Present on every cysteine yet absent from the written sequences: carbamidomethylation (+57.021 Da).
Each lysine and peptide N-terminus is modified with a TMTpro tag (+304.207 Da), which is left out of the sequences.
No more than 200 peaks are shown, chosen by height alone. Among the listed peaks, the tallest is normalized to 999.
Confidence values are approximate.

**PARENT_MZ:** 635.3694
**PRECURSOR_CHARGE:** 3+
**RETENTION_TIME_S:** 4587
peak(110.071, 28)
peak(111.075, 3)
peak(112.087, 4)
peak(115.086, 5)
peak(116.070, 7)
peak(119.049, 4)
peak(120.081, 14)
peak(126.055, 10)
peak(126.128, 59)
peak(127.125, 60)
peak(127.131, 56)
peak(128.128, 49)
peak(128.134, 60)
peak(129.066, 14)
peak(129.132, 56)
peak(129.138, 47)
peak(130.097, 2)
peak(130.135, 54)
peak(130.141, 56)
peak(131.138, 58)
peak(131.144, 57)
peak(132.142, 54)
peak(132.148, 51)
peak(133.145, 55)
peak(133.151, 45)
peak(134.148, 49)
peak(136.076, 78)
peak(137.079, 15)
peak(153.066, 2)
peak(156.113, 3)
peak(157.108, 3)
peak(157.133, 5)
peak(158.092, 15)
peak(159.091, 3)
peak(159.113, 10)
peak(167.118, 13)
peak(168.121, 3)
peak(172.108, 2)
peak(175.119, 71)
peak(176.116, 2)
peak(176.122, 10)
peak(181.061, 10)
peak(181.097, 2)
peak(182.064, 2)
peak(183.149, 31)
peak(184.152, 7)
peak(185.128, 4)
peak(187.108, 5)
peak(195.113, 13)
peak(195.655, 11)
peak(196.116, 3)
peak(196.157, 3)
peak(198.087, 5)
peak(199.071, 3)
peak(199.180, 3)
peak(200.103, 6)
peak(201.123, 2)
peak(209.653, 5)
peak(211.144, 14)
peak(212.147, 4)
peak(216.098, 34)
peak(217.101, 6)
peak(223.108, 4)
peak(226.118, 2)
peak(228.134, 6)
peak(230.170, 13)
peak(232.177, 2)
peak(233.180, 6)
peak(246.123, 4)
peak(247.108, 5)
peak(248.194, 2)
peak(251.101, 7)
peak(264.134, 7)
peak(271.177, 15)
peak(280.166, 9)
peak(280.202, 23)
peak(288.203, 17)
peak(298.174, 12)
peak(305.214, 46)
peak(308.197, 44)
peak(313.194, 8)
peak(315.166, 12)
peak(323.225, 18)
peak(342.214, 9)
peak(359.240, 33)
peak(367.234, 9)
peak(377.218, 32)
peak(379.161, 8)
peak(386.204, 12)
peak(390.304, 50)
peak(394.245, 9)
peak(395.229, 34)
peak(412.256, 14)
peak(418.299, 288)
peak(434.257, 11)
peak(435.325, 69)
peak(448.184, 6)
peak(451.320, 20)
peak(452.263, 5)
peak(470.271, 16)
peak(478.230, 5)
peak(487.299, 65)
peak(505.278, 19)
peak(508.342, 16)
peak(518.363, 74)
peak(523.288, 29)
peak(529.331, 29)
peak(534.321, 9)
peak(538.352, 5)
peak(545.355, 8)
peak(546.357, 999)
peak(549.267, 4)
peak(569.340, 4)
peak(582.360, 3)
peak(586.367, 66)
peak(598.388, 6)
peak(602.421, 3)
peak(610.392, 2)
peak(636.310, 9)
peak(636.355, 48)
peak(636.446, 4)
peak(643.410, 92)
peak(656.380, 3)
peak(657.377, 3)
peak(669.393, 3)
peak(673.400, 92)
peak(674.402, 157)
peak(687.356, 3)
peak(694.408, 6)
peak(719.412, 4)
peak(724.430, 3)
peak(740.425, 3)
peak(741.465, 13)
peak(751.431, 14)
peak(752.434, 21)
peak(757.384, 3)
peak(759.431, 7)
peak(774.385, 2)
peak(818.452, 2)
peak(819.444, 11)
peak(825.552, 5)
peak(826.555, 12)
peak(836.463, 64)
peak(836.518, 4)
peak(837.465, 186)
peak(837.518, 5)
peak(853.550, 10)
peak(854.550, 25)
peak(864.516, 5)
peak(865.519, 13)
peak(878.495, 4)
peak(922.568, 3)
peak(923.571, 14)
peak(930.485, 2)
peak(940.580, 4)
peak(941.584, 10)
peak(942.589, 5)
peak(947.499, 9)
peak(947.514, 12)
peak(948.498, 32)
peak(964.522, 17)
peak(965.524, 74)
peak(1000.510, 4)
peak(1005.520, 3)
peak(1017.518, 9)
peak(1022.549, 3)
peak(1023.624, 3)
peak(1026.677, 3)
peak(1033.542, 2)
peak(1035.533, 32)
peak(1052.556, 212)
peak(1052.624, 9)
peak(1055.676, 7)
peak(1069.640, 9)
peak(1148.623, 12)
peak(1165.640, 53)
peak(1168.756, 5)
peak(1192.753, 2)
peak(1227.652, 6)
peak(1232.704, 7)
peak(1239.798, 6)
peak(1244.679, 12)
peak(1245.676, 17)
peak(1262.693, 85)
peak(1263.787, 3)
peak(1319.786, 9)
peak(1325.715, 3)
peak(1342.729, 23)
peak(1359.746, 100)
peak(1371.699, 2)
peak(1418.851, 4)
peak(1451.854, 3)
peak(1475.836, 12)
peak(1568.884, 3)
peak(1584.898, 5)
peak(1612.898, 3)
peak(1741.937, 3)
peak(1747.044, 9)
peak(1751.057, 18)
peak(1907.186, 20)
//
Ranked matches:
- LQPPLSQYSVQALR (confident)
Modifications: only the fixed ones
Formula: C80[13C]7H143N21[15N]2O24
Bonds covered: 12 of 13
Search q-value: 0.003
Order taken from the database: P4-L5
Labelled peaks:
imm(R-17)	112.087
tag reporter	126.128
tag reporter	127.125
tag reporter	127.131
tag reporter	128.128
tag reporter	128.134
tag reporter	129.132
tag reporter	129.138
tag reporter	130.135
tag reporter	130.141
tag reporter	131.138
tag reporter	131.144
tag reporter	132.142
tag reporter	132.148
tag reporter	133.145
tag reporter	133.151
tag reporter	134.148
imm(Y)	136.076
imm(Y) M+1	137.079
y1-18	157.108
internal AL-28	157.133
y1-17	158.092
internal SV-28	159.113
internal PP-28	167.118
internal PP-28 M+1	168.121
internal QA-28	172.108
y1	175.119
y1 M+1	176.122
internal PL-28	183.149
internal PL-28 M+1	184.152
internal AL	185.128
internal SV	187.108
internal PP	195.113
internal PP M+1	196.116
internal SQ-18	198.087
internal QA	200.103
internal LS	201.123
internal PL	211.144
internal PL M+1	212.147
internal SQ	216.098
internal SQ M+1	217.101
internal YS-28	223.108
internal QP	226.118
internal VQ	228.134
internal YS	251.101
y2-17	271.177
internal PLS-18	280.166
y2	288.203
internal PLS	298.174
tag ion	305.214
internal PPL	308.197
internal SVQ	315.166
y3-17	342.214
y3	359.240
internal SQY	379.161
internal SVQA	386.204
a1	390.304
internal PPLS	395.229
internal VQAL	412.256
b1	418.299
y4-17	470.271
internal QYSV	478.230
y4	487.299
a2	518.363
internal PPLSQ	523.288
b2-17	529.331
b2	546.357
y5-17	569.340
y5	586.367
b3	643.410
y6-17	656.380
y6	673.400
y7-18	818.452
y7-17	819.444
a5	825.552
y7	836.463
b5-17	836.518
b5	853.550
b6-18	922.568
b6	940.580
y8-17	947.499
y8	964.522
y9-18	1033.542

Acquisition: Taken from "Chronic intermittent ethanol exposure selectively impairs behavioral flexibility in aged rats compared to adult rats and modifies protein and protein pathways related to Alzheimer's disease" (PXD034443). The sample originates from Rattus norvegicus. Sample details: material: hippocampus; time: young adult (8 weeks old at start); tmt mix: ethanol gavage and water gavage rats; fraction: 13. The protein sample was treated with trypsin for digestion. Data were collected on Q Exactive HF.